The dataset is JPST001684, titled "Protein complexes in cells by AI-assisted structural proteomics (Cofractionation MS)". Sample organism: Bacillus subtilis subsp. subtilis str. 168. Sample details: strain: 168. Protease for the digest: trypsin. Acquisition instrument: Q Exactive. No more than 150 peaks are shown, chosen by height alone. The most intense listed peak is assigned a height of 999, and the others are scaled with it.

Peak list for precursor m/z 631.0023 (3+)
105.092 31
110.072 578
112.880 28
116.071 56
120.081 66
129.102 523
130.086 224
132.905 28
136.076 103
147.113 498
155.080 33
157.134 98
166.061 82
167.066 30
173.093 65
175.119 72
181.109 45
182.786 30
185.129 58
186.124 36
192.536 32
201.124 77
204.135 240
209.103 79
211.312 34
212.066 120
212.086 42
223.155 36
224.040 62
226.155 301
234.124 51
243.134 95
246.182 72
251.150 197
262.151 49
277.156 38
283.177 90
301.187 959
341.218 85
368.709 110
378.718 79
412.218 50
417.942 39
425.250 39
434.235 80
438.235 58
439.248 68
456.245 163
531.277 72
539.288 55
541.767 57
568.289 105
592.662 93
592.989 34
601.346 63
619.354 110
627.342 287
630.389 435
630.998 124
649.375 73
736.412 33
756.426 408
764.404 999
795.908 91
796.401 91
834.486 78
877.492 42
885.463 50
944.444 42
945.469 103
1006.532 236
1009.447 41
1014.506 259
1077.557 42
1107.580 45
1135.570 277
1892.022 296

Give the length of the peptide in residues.
A total of 16 residues.

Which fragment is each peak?
y1 147.113
y2 204.135
y3 301.187
y5 531.277
y7 756.426
y7²⁺ 378.718
y8 885.463
y9 1014.506
y15³⁺ 592.662
b5 627.342
b6 764.404
b7 877.492
b7²⁺ 439.248
b8 1006.532
b9 1135.570
b9²⁺ 568.289
b13²⁺ 795.908
y1-H2O 129.102
y1-NH3 130.086
y2-H2O 186.124
y3-H2O 283.177
y4-H2O 412.218
y8-H2O²⁺ 434.235
a2 201.124
a6 736.412
a9 1107.580
parent³⁺ 630.998
internal PG 155.080
internal HI-CO 223.155
internal PK 226.155
internal IE 243.134
internal HI 251.150
internal EPKT 456.245
imm H 110.072

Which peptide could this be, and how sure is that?
DIRIEHIEEPKTEPGK
Certainty: secure